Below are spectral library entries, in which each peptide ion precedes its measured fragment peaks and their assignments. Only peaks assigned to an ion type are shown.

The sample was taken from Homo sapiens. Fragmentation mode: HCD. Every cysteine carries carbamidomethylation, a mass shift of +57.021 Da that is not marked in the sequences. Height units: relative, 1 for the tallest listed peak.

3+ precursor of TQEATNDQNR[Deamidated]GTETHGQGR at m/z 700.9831
101.071/0.07 immonium Q
173.092/0.03 int. AT
175.119/0.07 y1
186.087/0.06 int. GQ
202.119/0.12 a2
212.103/0.11 b2-H2O
213.087/0.09 b2-NH3
230.114/1.00 b2
232.141/0.20 y2
258.108/0.06 int. QE
331.127/0.02 int. TND
341.145/0.02 b3-H2O
342.128/0.03 b3-NH3
359.156/0.31 b3
360.199/0.06 y3
413.166/0.03 b4-NH3
417.220/0.31 y4
430.194/0.06 b4
471.724/0.13 y9++
513.231/0.02 b5-H2O
554.279/0.20 y5
607.287/0.07 y11++
655.331/0.16 y6
662.802/0.09 y12-NH3++
720.316/0.07 y13-NH3++
728.828/0.09 y13++
777.341/0.08 y14-NH3++
784.368/0.10 y7
785.850/0.07 y14++
786.352/0.08 y14++ M+1
827.865/0.17 y15-NH3++
836.375/0.09 y15++
836.877/0.14 y15++ M+1
863.382/0.10 y16-NH3++
863.883/0.16 y16-NH3++ M+1
871.894/0.13 y16++
885.417/0.09 y8
925.421/0.03 y9-NH3
927.410/0.07 y17-H2O++
927.905/0.22 y17-NH3++
936.416/0.20 y17++
942.440/0.59 y9
1082.498/0.03 y10-NH3
1196.537/0.03 y11-NH3
1213.564/0.03 y11
How sure: 90%
Lower-ranked matches: TQEATNDQN[Deamidated]RGTETHGQGR [5%]

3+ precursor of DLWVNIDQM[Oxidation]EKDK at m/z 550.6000
129.102/0.20 y1-H2O
130.086/0.08 y1-NH3
147.113/0.08 y1
159.091/0.79 immonium W
201.123/1.00 a2
229.117/0.14 b2
244.128/0.01 y2-H2O
262.139/0.06 y2
390.234/0.05 y3
391.127/0.01 int. DQM[Oxidation]
400.196/0.05 int. WVN
415.196/0.03 b3
455.200/0.04 y7++
511.743/0.03 y8++
536.766/0.05 y9-CH4SO++
568.766/0.13 y9++
586.305/0.06 y10-CH4SO++
618.299/0.14 y10++
666.312/0.01 y5
702.821/0.02 y11-NH3++
711.340/0.05 y11++
711.840/0.07 y11++ M+1
777.348/0.01 y6-NH3
794.369/0.05 y6
845.400/0.08 y7-CH4SO
909.399/0.15 y7
958.488/0.03 y8-CH4SO
1022.479/0.05 y8
1072.527/0.06 y9-CH4SO
1136.526/0.09 y9
1235.580/0.01 y10
How sure: 99%